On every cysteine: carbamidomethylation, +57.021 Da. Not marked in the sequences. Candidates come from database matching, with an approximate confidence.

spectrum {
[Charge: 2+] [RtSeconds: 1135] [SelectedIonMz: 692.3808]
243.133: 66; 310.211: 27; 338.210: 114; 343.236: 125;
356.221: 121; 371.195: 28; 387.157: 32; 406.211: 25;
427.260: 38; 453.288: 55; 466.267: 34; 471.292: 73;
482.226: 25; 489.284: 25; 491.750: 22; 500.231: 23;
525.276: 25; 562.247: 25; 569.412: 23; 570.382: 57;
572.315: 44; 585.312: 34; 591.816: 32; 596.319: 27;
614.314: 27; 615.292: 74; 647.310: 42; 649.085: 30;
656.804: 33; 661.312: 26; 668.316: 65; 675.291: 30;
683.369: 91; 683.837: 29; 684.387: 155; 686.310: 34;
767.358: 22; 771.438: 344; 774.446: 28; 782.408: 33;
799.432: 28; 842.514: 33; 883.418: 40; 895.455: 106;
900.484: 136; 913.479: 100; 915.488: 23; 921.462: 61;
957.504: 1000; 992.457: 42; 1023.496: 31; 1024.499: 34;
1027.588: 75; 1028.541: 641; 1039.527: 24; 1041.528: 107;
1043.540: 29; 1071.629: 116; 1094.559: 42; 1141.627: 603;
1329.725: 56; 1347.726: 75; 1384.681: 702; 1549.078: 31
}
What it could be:
1) EILAGESNVQPVK, probability 99%
Mods: none | Calculated monoisotopic mass: 1382.7405 Da | Error: +4.7 ppm | Explained intensity: 61% | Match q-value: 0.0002 | Protein match: Serine/threonine-protein phosphatase (AM587_10017280, W2L753) | Order not fixed by the main ion series: E1-I2, S7-V9, P11-K13
Labelled peaks:
- y9, 957.504
- y10, 1028.541
- y11, 1141.627
- y7, 771.438
- y8, 900.484
- y3, 343.236
- b3, 356.221
- b3-H2O, 338.210
- b10, 1041.528
- b9-H2O, 895.455
- b9, 913.479
- p-H2O^2+, 683.369
- y4, 471.292
- b2, 243.133
- y4-H2O, 453.288
- b4, 427.260
- b5-H2O, 466.267
- b10-NH3, 1024.499
- internal LAGE, 371.195

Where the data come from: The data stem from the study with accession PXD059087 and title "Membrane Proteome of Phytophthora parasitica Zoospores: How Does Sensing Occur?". Sample origin: Phytophthora nicotianae. Conditions of this sample: material: zoospore flagella membrane fraction; time: zoospore stage; medium: V8 liquid medium, then 2% water agar for 7 days, zoospores released in water; extract: membrane-enriched (Mem-PER), SDS-PAGE gel band in-gel tryptic digest. Protease for the digest: trypsin. Instrument = timsTOF Pro.